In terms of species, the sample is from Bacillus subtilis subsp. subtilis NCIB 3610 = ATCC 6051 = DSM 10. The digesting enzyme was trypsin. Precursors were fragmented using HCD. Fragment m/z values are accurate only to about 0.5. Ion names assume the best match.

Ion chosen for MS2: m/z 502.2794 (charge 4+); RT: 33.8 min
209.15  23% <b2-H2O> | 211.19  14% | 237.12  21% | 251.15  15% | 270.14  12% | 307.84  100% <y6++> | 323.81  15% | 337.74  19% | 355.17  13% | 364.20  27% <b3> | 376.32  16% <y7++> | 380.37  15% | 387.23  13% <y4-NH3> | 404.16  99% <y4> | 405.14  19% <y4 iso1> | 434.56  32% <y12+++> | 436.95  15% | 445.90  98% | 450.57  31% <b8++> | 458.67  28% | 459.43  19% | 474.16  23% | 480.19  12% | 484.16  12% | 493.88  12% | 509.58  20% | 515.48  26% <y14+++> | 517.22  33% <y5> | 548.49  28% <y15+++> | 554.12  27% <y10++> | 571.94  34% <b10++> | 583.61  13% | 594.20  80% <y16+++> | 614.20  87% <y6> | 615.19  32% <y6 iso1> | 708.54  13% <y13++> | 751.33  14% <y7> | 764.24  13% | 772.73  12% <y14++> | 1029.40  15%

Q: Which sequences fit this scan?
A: LIHVQDGHLEIHPIAGTR 0.99

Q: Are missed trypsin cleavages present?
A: None present.

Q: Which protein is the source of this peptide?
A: Anthranilate synthase component 1 (trpE, P03963), residues 301 to 318.

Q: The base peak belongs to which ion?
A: The ion y6++ gives the peak at m/z 307.84; it corresponds to the last 6 residues (PIAGTR), charge 2+.

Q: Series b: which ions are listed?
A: b3, b8 and b10.